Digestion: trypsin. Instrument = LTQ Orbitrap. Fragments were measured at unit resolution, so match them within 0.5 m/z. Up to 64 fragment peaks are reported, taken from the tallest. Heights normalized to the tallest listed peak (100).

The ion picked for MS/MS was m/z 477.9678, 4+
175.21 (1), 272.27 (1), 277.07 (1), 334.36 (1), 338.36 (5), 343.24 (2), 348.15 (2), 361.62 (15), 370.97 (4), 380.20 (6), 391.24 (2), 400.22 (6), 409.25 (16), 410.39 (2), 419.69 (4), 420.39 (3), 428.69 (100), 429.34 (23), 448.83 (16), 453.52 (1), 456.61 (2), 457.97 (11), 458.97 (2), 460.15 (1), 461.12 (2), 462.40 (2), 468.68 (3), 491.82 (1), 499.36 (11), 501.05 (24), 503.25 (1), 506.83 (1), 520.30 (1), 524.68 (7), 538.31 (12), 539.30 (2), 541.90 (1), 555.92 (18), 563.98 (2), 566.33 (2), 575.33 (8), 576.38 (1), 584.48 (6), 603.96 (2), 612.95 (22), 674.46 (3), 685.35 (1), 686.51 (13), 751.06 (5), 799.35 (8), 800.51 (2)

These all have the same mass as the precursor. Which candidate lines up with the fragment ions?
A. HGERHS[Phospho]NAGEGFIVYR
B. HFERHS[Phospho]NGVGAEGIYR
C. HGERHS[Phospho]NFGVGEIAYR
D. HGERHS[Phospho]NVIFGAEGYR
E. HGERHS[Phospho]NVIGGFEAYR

HGERHS[Phospho]NVIGGFEAYR, listed as E.

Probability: 0.99
Marked peaks:
* 409.25 = y3
* 538.31 = y4
* 343.24 = y5++
* 799.35 = y7
* 400.22 = y7++
* 499.36 = b8++
* 555.92 = b9++
* 584.48 = b10++
* 612.95 = b11++
* 686.51 = b12++
* 457.97 = b12+++
* 751.06 = b13++
* 501.05 = b13+++
* 575.33 = b10-H2O++
* 563.98 = b11-H3PO4++
* 603.96 = b11-H2O++
* 410.39 = y3 isotope
* 539.30 = y4 isotope